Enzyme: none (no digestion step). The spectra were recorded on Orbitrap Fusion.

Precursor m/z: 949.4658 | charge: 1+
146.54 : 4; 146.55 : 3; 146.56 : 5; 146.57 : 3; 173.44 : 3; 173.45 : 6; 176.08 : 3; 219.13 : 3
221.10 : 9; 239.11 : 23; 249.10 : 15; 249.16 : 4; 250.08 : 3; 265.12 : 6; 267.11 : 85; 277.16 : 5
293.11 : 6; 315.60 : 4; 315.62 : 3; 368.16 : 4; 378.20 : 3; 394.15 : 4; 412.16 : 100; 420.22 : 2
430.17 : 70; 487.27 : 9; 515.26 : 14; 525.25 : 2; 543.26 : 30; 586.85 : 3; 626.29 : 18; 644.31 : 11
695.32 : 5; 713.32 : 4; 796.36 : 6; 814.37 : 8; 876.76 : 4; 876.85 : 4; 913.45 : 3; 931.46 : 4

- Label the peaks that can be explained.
  219.13 (y2); 267.11 (b2); 430.17 (b3); 543.26 (b4); 644.31 (b5); 525.25 (b4-H2O); 626.29 (b5-H2O); 713.32 (b6-H2O); 814.37 (b7-H2O); 239.11 (a2); 515.26 (a4); 931.46 (parent-H2O); 249.16 (internal YL-CO); 265.12 (internal EY-CO); 277.16 (internal YL); 293.11 (internal EY); 378.20 (internal YLT)

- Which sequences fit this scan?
  HEYLTSTV
Certainty: high, 98%

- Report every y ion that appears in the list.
  y2.

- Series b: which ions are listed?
  b2, b3, b4 and b5.

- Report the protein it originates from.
  Actin filament-associated protein 1 (AFAP1, Q8N556), residues 17 to 24.

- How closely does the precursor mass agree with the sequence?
  Expected m/z 949.4625; deviation +3.4 ppm.